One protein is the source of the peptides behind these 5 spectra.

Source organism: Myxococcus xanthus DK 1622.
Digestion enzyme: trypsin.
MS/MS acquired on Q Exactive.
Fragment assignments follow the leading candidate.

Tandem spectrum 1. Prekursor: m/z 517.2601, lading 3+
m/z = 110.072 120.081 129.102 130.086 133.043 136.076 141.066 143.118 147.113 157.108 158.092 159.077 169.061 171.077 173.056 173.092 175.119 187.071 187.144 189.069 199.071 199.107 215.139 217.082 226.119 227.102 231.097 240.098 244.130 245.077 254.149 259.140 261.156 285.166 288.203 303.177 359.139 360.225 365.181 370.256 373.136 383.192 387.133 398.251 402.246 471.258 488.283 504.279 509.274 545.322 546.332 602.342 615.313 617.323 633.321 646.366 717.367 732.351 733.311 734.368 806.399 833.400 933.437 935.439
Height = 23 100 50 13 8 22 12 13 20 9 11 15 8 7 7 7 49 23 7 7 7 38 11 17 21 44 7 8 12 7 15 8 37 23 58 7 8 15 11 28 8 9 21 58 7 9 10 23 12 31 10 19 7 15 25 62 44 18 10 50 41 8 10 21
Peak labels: 120.081 is immonium F; 398.251 is b3; 129.102 is y1-H2O; 717.367 is b6; 261.156 is y2; 545.322 is b4; 370.256 is a3; 285.166 is b2; 147.113 is y1; 602.342 is b5; 732.351 is y6; 360.225 is y3; 617.323 is y5; 130.086 is y1-NH3; 244.130 is y2-NH3; 933.437 is b8; 488.283 is y4; 471.258 is y4-NH3; 373.136 is DEQ internal; 833.400 is y7
Potential peptides:
1. RQLFGDTDEQVNK, probability 0.99

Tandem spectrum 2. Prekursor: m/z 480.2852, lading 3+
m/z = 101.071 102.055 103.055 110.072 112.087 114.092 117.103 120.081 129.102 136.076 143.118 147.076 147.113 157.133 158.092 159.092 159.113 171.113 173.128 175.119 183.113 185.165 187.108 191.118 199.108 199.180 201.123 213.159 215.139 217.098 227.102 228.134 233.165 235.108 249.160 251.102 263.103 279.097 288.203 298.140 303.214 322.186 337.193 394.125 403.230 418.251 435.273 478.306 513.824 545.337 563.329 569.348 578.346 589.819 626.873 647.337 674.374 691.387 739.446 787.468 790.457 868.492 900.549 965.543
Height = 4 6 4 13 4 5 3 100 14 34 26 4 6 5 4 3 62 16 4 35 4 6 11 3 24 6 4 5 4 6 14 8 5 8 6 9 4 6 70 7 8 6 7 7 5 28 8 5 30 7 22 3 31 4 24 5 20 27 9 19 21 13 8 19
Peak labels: 288.203 is y2; 159.113 is a2; 175.119 is y1; 578.346 is y10^2; 513.824 is y9^2; 418.251 is y11^3; 626.873 is y11^2; 187.108 is b2; 298.140 is PEA internal; 102.055 is immonium E; 403.230 is y3; 478.306 is y8^2; 158.092 is y1-NH3; 112.087 is immonium R-NH3
Potential peptides:
1. SVPEALALVRDLR, probability 0.99

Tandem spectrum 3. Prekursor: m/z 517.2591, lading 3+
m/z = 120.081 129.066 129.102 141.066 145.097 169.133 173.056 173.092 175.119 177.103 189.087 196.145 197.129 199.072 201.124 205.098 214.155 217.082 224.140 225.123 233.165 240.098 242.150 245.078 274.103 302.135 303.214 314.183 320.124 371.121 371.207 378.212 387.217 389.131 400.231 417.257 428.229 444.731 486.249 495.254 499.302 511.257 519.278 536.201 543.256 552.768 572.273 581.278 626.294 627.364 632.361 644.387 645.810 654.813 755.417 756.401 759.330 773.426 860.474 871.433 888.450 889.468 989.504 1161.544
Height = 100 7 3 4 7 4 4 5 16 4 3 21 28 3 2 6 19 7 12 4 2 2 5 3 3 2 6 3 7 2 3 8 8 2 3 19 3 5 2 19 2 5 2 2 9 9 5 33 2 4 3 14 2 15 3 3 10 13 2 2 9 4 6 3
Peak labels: 120.081 is immonium F; 581.278 is y10^2; 417.257 is y3; 214.155 is a2; 495.254 is y8^2; 175.119 is y1; 654.813 is y11^2; 644.387 is y5; 773.426 is y6; 224.140 is b2-H2O; 759.330 is b7-H2O; 543.256 is b5-H2O; 552.768 is y9^2; 888.450 is y7; 378.212 is y6-H2O^2; 387.217 is y6^2; 217.082 is DT internal; 320.124 is FGD internal; 205.098 is FG internal; 989.504 is y8; 303.214 is y2; 242.150 is b2; 444.731 is y7^2; 572.273 is y10-H2O^2; 511.257 is parent-H2O^3; 177.103 is FG-CO internal; 225.123 is b2-NH3; 173.056 is GD internal; 1161.544 is y10; 756.401 is y6-NH3; 245.078 is DE internal; 314.183 is y5-NH3^2; 755.417 is y6-H2O; 274.103 is GDT internal; 400.231 is y3-NH3; 428.229 is b4-H2O; 371.207 is b3-H2O; 189.087 is DT-CO internal; 199.072 is DT-H2O internal; 486.249 is y8-H2O^2; 871.433 is y7-NH3; 499.302 is y4-NH3; 645.810 is y11-H2O^2; 389.131 is GDTD internal
Potential peptides:
1. QLFGDTDEQVNKR, probability 0.99

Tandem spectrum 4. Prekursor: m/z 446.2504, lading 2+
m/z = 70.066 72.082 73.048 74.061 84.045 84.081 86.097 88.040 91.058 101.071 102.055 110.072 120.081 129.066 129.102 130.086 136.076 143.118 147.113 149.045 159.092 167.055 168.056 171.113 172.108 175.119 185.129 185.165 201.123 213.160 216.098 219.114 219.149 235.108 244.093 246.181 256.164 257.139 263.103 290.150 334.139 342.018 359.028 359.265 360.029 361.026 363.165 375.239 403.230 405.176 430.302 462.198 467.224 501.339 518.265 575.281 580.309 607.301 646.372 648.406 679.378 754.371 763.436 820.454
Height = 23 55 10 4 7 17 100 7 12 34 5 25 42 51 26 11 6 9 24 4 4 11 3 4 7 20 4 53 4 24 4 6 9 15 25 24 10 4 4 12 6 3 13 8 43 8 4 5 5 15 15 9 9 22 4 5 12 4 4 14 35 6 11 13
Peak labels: 86.097 is immonium L/I; 72.082 is immonium V; 185.165 is IV-CO internal; 129.066 is b2; 120.081 is immonium F; 101.071 is a2; 129.102 is y1-H2O; 244.093 is b3; 147.113 is y1; 213.160 is IV internal; 246.181 is y2; 501.339 is y5; 84.081 is immonium K-NH3; 405.176 is DFAA internal; 430.302 is y4; 235.108 is DF-CO internal; 648.406 is y6; 820.454 is y8; 290.150 is FAA internal; 130.086 is y1-NH3; 763.436 is y7; 256.164 is AAI internal; 462.198 is b5; 359.265 is y3; 88.040 is immonium D; 219.114 is FA internal; 334.139 is DFA internal; 403.230 is FAAI internal; 185.129 is AI internal; 263.103 is DF internal; 216.098 is a3
Potential peptides:
1. AGDFAAIVK, probability 0.99

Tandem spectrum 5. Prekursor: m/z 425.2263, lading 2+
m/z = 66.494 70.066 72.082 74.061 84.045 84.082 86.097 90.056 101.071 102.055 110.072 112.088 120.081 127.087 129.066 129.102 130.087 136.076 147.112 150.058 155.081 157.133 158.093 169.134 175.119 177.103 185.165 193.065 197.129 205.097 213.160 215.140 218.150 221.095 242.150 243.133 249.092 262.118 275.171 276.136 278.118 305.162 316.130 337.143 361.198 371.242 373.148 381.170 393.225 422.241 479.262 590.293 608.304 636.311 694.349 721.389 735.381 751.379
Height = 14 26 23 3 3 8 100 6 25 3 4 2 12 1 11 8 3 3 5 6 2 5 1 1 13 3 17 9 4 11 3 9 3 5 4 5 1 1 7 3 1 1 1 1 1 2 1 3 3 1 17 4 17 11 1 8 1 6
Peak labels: 86.097 is immonium L/I; 101.071 is a2; 608.304 is y6; 479.262 is y5; 120.081 is immonium F; 205.097 is GF internal; 129.066 is b2; 215.140 is LE-CO internal; 129.102 is y1-H2O; 84.082 is immonium K-NH3; 721.389 is y7; 275.171 is y3; 147.112 is y1; 243.133 is LE internal; 590.293 is y6-H2O; 242.150 is b3; 130.087 is y1-NH3; 84.045 is immonium E-H2O; 102.055 is immonium E; 276.136 is FGA internal; 177.103 is GF-CO internal; 218.150 is y2; 262.118 is GFG internal; 422.241 is y4; 361.198 is y7^2
Potential peptides:
1. GALEGFGAK, probability 0.99

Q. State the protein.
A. Triosephosphate isomerase (tpiA, Q1D8I9).

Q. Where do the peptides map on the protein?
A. SVPEALALVRDLR (19-31), RQLFGDTDEQVNK (104-116), QLFGDTDEQVNKR (105-117), GALEGFGAK (154-162), AGDFAAIVK (245-253).

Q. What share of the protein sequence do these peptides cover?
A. Sequence coverage: 45/256 residues, 18%.